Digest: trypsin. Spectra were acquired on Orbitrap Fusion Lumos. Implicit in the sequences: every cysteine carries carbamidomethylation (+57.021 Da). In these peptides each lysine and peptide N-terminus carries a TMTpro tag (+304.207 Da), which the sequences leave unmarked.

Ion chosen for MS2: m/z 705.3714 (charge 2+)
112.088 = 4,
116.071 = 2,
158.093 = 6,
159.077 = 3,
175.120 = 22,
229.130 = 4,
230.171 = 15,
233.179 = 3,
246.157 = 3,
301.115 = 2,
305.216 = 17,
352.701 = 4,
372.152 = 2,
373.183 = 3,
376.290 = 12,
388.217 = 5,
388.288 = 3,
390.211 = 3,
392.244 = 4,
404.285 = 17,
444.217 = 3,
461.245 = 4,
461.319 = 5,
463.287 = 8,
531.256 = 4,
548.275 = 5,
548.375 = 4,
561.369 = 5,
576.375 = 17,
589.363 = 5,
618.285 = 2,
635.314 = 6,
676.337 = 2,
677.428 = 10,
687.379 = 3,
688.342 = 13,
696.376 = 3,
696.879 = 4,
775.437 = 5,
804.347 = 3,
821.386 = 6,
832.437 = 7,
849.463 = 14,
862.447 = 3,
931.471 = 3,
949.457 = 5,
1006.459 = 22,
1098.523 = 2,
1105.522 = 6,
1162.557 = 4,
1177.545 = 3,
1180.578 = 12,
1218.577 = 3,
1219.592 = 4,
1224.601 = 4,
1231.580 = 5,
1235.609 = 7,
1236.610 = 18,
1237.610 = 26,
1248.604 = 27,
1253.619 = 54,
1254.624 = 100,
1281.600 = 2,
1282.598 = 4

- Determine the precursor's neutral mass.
  The calculation (m/z − 1.00728) × 2 returns 1408.728 Da.

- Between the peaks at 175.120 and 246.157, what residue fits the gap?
  The gap amounts to 71.037; the matching residue is alanine (A) at residue mass 71.037.

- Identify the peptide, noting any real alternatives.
  1. VGQDASSAGSAR 0.99

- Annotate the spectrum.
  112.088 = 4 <R-NH3 immonium>,
116.071 = 2 <unassigned>,
158.093 = 6 <y1-NH3>,
159.077 = 3 <unassigned>,
175.120 = 22 <y1>,
229.130 = 4 <y2-NH3>,
230.171 = 15 <unassigned>,
233.179 = 3 <unassigned>,
246.157 = 3 <y2>,
301.115 = 2 <internal-GQD>,
305.216 = 17 <cleaved tag>,
352.701 = 4 <unassigned>,
372.152 = 2 <internal-GQDA>,
373.183 = 3 <y4-NH3>,
376.290 = 12 <a1>,
388.217 = 5 <unassigned>,
388.288 = 3 <unassigned>,
390.211 = 3 <y4>,
392.244 = 4 <unassigned>,
404.285 = 17 <b1>,
444.217 = 3 <y5-NH3>,
461.245 = 4 <y5>,
461.319 = 5 <unassigned>,
463.287 = 8 <unassigned>,
531.256 = 4 <y6-NH3>,
548.275 = 5 <y6>,
548.375 = 4 <unassigned>,
561.369 = 5 <a3>,
576.375 = 17 <unassigned>,
589.363 = 5 <b3>,
618.285 = 2 <y7-NH3>,
635.314 = 6 <y7>,
676.337 = 2 <unassigned>,
677.428 = 10 <unassigned>,
687.379 = 3 <unassigned>,
688.342 = 13 <y8-H2O>,
696.376 = 3 <precursor-H2O++>,
696.879 = 4 <precursor-H2O++ isotope>,
775.437 = 5 <b5>,
804.347 = 3 <y9-NH3>,
821.386 = 6 <y9>,
832.437 = 7 <unassigned>,
849.463 = 14 <unassigned>,
862.447 = 3 <b6>,
931.471 = 3 <b7-H2O>,
949.457 = 5 <unassigned>,
1006.459 = 22 <y11>,
1098.523 = 2 <unassigned>,
1105.522 = 6 <unassigned>,
1162.557 = 4 <unassigned>,
1177.545 = 3 <unassigned>,
1180.578 = 12 <unassigned>,
1218.577 = 3 <b11-NH3>,
1219.592 = 4 <unassigned>,
1224.601 = 4 <unassigned>,
1231.580 = 5 <unassigned>,
1235.609 = 7 <b11>,
1236.610 = 18 <unassigned>,
1237.610 = 26 <unassigned>,
1248.604 = 27 <unassigned>,
1253.619 = 54 <unassigned>,
1254.624 = 100 <unassigned>,
1281.600 = 2 <unassigned>,
1282.598 = 4 <unassigned>

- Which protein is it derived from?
  Ephrin-B2 (Efnb2, P52800), residues 167 to 178.